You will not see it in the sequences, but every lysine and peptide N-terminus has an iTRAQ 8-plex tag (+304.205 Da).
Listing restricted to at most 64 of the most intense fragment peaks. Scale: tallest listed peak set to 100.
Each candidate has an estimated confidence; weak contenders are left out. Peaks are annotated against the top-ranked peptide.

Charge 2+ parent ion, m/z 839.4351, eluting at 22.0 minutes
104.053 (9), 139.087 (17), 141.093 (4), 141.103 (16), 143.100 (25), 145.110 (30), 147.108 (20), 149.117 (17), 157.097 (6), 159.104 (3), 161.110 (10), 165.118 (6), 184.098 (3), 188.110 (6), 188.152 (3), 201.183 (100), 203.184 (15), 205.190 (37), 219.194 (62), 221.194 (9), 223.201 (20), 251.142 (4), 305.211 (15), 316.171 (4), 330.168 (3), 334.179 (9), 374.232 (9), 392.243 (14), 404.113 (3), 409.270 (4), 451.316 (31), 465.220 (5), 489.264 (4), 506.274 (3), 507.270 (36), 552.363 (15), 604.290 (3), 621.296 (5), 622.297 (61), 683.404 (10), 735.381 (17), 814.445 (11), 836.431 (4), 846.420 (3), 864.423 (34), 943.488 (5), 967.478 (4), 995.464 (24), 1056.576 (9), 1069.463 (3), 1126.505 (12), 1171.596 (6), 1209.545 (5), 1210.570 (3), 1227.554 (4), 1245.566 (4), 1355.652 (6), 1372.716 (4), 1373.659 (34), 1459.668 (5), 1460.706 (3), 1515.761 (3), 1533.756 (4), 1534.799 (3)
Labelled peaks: 104.053 is imm. M, 305.211 is intact tag, 392.243 is b1, 451.316 is y1, 489.264 is b2-H2O, 507.270 is b2, 552.363 is y2, 604.290 is b3-H2O, 622.297 is b3, 683.404 is y3, 735.381 is b4, 814.445 is y4, 836.431 is a5, 846.420 is b5-H2O, 864.423 is b5, 943.488 is y5, 995.464 is b6, 1056.576 is y6, 1126.505 is b7, 1171.596 is y7, 1209.545 is b8-H2O, 1227.554 is b8
Top hit: SDDIEMMTK
Reliability: secure
Close rivals: none found
Modified residues: only the fixed ones | Matched intensity: 38% | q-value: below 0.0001 | Precursor neutral mass: 1676.856 Da | Residues whose order the peaks leave open: none

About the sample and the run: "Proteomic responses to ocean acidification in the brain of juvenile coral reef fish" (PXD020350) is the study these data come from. The sample analysed here came from Acanthochromis polyacanthus. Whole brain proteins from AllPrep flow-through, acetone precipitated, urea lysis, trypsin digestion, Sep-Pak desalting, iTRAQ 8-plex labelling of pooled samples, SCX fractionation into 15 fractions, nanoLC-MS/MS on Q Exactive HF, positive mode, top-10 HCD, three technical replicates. Recorded for this sample: material: whole brain; time: juvenile, 5 weeks old; extract: protein, tryptic peptides, SCX fractionated; mixed channels: control and elevated CO2 (short-term, long-term, inter-generational) for sensitive and tolerant parental phenotypes. Proteolysis: trypsin. The instrument was Q Exactive HF.